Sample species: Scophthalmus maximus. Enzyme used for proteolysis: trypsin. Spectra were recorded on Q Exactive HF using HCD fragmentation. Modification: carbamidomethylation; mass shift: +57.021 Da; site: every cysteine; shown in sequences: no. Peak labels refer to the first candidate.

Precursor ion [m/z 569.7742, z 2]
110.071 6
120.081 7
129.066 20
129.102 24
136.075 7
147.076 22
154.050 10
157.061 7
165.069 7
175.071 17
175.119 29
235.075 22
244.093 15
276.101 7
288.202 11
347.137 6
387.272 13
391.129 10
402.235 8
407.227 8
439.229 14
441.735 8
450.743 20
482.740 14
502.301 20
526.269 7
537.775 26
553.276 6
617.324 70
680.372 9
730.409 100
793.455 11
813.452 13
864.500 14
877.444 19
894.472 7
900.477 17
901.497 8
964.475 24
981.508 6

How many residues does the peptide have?
It contains 10 residues.

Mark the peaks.
- 147.08: a2
- 157.06: b2-H2O
- 175.07: b2
- 175.12: y1
- 235.08: internal SM(ox)
- 244.09: b3-H2O
- 288.20: y2
- 387.27: y3
- 391.13: b4-H2O
- 407.23: y7-CH4SO(2+)
- 439.23: y7(2+)
- 450.74: y8-CH4SO(2+)
- 482.74: y8(2+)
- 502.30: y4
- 537.78: prec-CH4SO(2+)
- 617.32: y5
- 730.41: y6
- 877.44: y7
- 900.48: y8-CH4SO
- 964.48: y8

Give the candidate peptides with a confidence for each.
SSSM(ox)LDDVIR - confident, 99%

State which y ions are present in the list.
y1, y2, y3, y4, y5, y6, y7 and y8.

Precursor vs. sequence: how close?
m/z calculated: 569.7741. Resulting error: +0.2 ppm.

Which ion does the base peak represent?
At m/z 730.409: y6, corresponding to the last 6 residues (LDDVIR), charge 1+.

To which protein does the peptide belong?
Fibrinogen C-terminal domain-containing protein (F2P81_010077, A0A6A4STC1), residues 170 to 179 (other genes whose proteins hold it: 2).